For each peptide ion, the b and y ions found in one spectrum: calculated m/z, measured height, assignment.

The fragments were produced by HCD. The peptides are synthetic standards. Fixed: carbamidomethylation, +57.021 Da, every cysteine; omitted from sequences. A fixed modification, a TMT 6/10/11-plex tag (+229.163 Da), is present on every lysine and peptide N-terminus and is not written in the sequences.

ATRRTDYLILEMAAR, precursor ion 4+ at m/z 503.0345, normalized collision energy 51
175.119; 31 <y1>
238.824; 2 <b4+++>
246.156; 6 <y2>
272.506; 4 <b5+++>
279.682; 2 <b3++>
301.207; 5 <b1>
310.849; 100 <b6+++>
317.193; 11 <y3>
357.732; 5 <b4++>
365.203; 4 <b7+++>
402.255; 2 <b2>
402.898; 1 <b8+++>
408.256; 5 <b5++>
448.234; 19 <y4>
465.770; 43 <b6++>
547.301; 8 <b7++>
558.356; 2 <b3>
577.276; 11 <y5>
603.843; 2 <b8++>
690.360; 6 <y6>

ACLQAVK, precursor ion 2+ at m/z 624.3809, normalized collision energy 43
301.207; 49 <b1>
376.276; 100 <y1>
461.238; 69 <b2>
475.344; 31 <y2>
546.381; 26 <y3>
574.322; 38 <b3>
674.440; 17 <y4>
702.381; 66 <b4>
773.418; 45 <b5>
787.524; 13 <y5>
872.486; 18 <b6>

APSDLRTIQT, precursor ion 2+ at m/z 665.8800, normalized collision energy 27
248.124; 2 <y2>
301.207; 33 <b1>
435.256; 5 <b6++>
485.780; 2 <b7++>
515.780; 2 <y9++>
542.322; 3 <b8++>
600.319; 95 <b4>
606.351; 21 <b9++>
713.403; 3 <b5>
731.441; 100 <y6>
846.468; 1 <y7>
933.500; 1 <y8>
1030.553; 39 <y9>
1083.636; 1 <b8>

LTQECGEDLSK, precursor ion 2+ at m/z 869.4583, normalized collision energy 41
343.254; 100 <b1>
376.276; 62 <y1>
444.302; 58 <b2>
463.308; 63 <y2>
572.361; 44 <b3>
576.392; 75 <y3>
691.419; 23 <y4>
701.403; 40 <b4>
820.461; 7 <y5>
861.434; 14 <b5>
877.483; 19 <y6>
918.455; 9 <b6>
1037.513; 16 <y7>
1047.498; 13 <b7>
1162.525; 48 <b8>
1166.556; 8 <y8>
1275.609; 5 <b9>
1294.615; 3 <y9>
1362.641; 3 <b10>
1395.662; 7 <y10>

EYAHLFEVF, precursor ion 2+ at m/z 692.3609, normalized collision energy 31
166.086; 2 <y1>
265.155; 3 <y2>
365.690; 51 <b4++>
422.232; 40 <b5++>
495.766; 24 <b6++>
522.276; 2 <b2>
560.287; 100 <b7++>
593.313; 17 <b3>
609.821; 15 <b8++>
730.372; 26 <b4>
843.456; 12 <b5>
990.525; 3 <b6>
1119.567; 2 <b7>

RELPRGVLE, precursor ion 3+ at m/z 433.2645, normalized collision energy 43
148.060; 100 <y1>
193.639; 47 <b1++>
258.161; 49 <b2++>
261.145; 25 <y2>
314.703; 59 <b3++>
363.229; 16 <b4++>
386.271; 18 <b1>
392.240; 8 <y7++>
441.280; 25 <b5++>
469.790; 45 <b6++>
515.314; 20 <b2>
519.325; 20 <b7++>
628.398; 10 <b3>
670.388; 35 <y6>
725.451; 8 <b4>
783.472; 18 <y7>
912.515; 8 <y8>

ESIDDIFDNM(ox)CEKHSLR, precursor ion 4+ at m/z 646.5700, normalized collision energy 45
175.119; 23 <y1>
256.651; 1 <y4++>
288.203; 5 <y2>
359.213; 19 <b1>
375.235; 8 <y3>
435.280; 7 <y5++>
446.245; 34 <b2>
499.801; 4 <y6++>
512.294; 6 <y4>
559.329; 14 <b3>
579.816; 7 <y7++>
674.356; 31 <b4>
710.355; 1 <y9++>
789.383; 100 <b5>
869.552; 1 <y5>
902.467; 6 <b6>
1158.625; 2 <y7>
1164.562; 2 <b8>